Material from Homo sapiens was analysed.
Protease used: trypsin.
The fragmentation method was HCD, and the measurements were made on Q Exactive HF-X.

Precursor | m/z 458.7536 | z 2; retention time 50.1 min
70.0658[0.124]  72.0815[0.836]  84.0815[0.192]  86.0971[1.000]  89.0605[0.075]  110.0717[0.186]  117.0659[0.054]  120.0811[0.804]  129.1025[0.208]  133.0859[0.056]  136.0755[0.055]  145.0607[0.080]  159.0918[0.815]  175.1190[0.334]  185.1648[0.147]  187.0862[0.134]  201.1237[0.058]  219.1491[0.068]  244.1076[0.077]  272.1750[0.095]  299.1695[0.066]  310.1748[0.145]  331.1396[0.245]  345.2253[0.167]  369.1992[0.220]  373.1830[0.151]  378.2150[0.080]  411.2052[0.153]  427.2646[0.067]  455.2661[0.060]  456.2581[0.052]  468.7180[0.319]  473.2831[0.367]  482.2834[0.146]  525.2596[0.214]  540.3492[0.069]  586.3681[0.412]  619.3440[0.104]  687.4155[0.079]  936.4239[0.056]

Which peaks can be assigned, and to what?
m/z 175.1190: y1
m/z 345.2253: y3
m/z 473.2831: y4
m/z 586.3681: y5
m/z 145.0607: b2
m/z 331.1396: b3
m/z 456.2581: y4-NH3
m/z 378.2150: y6-NH3++
m/z 117.0659: a2
m/z 244.1076: GW internal
m/z 299.1695: IQG internal
m/z 86.0971: Imm-L/I
m/z 159.0918: Imm-W

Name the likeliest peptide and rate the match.
SGWIQGLR
Certainty: 99%
Further peaks fit a co-eluting peptide: LKGLGAFVIDSDHLGHR/4 at m/z 459.50, with y3 369.1992, y4 482.2834, b6 540.3492, y5 619.3440, b7 687.4155, y8 936.4239